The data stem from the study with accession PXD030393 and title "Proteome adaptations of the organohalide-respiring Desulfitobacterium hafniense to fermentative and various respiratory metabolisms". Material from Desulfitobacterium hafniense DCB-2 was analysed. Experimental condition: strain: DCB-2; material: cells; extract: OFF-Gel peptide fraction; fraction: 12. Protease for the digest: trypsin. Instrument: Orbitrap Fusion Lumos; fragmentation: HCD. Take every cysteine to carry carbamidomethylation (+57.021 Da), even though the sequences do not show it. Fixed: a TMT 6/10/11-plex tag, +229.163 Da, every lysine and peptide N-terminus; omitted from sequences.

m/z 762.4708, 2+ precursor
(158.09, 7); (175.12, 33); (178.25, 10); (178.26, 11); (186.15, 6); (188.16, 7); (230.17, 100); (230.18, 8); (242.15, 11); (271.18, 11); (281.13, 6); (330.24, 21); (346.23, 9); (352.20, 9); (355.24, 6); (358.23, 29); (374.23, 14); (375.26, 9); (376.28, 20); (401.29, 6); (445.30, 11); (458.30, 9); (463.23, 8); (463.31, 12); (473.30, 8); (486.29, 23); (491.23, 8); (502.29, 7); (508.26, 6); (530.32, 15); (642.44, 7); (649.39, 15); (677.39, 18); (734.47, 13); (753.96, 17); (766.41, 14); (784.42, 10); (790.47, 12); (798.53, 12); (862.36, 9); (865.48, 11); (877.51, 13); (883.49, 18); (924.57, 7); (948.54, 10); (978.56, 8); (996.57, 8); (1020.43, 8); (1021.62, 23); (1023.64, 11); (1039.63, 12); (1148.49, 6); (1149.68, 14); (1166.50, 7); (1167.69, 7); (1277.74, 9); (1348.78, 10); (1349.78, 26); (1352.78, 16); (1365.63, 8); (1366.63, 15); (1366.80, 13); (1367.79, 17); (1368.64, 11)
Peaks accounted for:
376.28  y1+
463.31  y2+
734.47  y5+
374.23  b2+
473.30  b3+
530.32  b4+
677.39  b5+
790.47  b6+
877.51  b7+
948.54  b8+
346.23  a2+
445.30  a3+
649.39  a5+
753.96  prec-NH3++
230.17  cleaved tag
Hits:
1. GSVGFISAISK: 99%
Modified residues: only the fixed ones
Calculated monoisotopic mass: 1522.9125 Da
Mass error: +9.6 ppm
Explained intensity: 34%
Bonds covered: 9 of 10
Species: Desulfitobacterium hafniense
Precursor neutral mass: 1522.927 Da
Order taken from the database: G1-S2